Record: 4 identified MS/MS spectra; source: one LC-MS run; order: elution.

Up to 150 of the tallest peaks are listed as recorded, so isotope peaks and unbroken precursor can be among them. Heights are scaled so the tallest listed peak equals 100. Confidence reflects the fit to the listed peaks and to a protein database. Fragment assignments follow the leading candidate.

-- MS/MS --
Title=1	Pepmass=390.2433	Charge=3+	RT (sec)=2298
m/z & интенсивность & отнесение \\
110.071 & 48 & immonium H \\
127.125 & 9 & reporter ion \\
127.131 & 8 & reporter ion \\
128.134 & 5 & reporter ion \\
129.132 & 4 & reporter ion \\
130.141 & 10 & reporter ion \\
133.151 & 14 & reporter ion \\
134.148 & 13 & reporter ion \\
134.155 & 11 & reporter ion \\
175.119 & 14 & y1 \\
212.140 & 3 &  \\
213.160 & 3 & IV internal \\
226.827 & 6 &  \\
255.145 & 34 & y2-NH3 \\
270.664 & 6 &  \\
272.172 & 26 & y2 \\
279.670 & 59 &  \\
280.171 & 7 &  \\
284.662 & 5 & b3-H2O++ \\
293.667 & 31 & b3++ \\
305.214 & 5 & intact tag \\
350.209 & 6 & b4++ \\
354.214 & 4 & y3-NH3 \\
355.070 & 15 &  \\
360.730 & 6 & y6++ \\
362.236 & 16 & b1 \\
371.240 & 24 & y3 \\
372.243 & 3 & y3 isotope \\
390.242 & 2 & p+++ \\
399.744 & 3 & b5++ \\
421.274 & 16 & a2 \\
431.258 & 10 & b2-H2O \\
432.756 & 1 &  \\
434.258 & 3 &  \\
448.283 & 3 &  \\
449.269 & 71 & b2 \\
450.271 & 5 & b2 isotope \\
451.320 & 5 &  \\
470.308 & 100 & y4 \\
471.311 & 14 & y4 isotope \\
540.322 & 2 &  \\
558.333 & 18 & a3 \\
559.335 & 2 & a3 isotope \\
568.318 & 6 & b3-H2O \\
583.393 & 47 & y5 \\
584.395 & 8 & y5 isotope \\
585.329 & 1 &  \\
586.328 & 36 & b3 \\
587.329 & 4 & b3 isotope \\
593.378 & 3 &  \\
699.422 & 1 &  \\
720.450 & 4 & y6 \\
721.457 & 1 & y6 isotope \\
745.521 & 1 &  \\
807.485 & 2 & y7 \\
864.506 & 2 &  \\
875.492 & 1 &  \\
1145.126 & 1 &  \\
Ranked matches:
  [+304.2071]-GSHIVVPR (confident)
Modifications: a TMTpro tag on the N-terminus; Monoisotopic mass: 1167.7049 Da

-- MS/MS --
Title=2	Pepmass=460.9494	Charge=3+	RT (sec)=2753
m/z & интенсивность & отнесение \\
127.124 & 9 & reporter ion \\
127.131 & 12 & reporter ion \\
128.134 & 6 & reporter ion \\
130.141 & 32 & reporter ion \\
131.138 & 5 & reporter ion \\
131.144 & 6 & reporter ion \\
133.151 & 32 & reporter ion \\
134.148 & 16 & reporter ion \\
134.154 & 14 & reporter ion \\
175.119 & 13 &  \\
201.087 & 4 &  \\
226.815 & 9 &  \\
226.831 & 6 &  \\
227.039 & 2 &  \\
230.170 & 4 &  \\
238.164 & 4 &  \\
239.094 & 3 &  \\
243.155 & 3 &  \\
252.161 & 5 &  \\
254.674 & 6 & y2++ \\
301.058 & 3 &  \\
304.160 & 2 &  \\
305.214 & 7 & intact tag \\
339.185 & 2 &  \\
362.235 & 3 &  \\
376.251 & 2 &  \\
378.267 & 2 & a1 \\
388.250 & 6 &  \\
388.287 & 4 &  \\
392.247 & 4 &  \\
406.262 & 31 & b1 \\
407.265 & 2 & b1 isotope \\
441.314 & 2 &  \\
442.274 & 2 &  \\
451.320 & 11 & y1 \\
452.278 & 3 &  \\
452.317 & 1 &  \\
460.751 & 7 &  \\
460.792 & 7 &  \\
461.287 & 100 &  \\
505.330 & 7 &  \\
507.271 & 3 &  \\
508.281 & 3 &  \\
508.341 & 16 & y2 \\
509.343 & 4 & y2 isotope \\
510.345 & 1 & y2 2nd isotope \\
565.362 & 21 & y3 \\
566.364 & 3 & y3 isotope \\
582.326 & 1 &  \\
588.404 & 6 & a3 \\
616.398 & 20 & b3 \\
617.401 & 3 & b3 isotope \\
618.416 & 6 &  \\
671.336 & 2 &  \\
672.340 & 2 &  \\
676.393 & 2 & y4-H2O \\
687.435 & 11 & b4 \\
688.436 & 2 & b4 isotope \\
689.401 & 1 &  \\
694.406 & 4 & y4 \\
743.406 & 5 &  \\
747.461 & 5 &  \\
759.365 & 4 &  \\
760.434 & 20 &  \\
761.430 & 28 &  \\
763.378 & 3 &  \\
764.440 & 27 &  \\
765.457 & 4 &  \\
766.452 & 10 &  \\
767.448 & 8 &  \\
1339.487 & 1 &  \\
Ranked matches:
  [+304.2071]-TPIAEGGK[+304.2071] (confident)
Modifications: a TMTpro tag on the N-terminus and a TMTpro tag on K8; Monoisotopic mass: 1379.8270 Da

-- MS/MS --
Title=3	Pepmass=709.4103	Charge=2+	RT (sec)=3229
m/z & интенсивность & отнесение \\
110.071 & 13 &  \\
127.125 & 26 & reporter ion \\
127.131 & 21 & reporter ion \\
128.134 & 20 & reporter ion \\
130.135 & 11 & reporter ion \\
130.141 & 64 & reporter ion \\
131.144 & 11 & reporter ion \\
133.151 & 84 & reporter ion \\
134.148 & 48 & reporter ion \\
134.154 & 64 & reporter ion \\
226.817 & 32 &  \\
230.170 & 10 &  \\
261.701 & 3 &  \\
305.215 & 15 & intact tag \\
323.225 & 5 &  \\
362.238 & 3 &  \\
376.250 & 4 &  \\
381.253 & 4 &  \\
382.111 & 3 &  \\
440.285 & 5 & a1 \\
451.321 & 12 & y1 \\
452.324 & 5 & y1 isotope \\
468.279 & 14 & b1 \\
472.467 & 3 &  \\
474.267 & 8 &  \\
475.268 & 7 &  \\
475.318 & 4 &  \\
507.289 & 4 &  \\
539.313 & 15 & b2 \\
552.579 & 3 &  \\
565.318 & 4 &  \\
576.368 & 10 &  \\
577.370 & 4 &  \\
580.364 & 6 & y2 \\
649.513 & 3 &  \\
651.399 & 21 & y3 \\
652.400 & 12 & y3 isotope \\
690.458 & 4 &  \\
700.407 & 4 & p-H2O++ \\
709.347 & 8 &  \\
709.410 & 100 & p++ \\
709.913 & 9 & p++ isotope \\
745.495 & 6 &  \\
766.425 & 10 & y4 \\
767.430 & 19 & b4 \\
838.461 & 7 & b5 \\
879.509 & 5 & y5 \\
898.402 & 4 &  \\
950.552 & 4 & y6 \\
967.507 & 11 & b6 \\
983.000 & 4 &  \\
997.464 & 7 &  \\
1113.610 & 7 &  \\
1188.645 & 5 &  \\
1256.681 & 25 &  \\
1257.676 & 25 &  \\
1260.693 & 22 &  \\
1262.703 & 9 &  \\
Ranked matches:
  [+304.2071]-YAIDAEK[+304.2071] (confident)
Modifications: a TMTpro tag on the N-terminus and a TMTpro tag on K7; Monoisotopic mass: 1416.8110 Da

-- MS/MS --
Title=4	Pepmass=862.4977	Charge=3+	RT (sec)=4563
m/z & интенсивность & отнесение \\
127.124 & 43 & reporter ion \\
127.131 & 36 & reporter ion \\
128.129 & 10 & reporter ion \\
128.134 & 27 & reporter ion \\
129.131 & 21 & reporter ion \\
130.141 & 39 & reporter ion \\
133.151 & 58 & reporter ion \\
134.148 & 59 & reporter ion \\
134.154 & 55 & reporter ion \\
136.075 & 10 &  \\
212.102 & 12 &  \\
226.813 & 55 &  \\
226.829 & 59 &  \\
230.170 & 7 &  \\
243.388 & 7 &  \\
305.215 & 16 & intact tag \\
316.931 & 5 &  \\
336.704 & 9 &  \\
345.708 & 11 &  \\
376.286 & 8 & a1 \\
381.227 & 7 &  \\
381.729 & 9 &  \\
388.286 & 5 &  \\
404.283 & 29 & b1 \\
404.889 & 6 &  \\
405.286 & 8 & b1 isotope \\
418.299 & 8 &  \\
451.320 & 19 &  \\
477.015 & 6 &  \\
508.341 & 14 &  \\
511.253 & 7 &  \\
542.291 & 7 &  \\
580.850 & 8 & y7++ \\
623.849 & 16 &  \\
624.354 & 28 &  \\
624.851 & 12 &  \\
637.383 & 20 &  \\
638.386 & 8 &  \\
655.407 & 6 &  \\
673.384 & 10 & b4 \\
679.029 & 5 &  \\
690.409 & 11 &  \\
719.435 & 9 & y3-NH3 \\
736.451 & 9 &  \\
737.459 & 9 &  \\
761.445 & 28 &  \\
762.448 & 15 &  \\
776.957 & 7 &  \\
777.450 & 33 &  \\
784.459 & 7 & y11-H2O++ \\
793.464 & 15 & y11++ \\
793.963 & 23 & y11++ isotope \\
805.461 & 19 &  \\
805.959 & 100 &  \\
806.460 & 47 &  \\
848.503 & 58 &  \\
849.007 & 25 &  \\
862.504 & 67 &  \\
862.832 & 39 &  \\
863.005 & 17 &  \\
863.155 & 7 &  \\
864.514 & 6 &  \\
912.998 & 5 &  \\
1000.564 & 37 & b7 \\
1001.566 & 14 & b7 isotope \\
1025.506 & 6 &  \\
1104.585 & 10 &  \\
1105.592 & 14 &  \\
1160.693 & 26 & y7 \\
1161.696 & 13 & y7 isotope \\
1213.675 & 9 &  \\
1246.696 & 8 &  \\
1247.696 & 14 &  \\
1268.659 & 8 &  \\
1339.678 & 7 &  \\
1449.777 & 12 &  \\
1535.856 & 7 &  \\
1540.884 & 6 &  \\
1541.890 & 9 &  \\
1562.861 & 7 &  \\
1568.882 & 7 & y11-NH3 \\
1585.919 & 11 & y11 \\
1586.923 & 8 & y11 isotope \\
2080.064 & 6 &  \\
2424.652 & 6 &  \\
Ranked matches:
  [+304.2071]-VGPDVLDPNLTPEVVK[+304.2071]ER (probable)
Modifications: a TMTpro tag on the N-terminus and a TMTpro tag on K16; Monoisotopic mass: 2584.4721 Da

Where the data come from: Protein cleavage by trypsin. The peptides were measured on Orbitrap Fusion Lumos.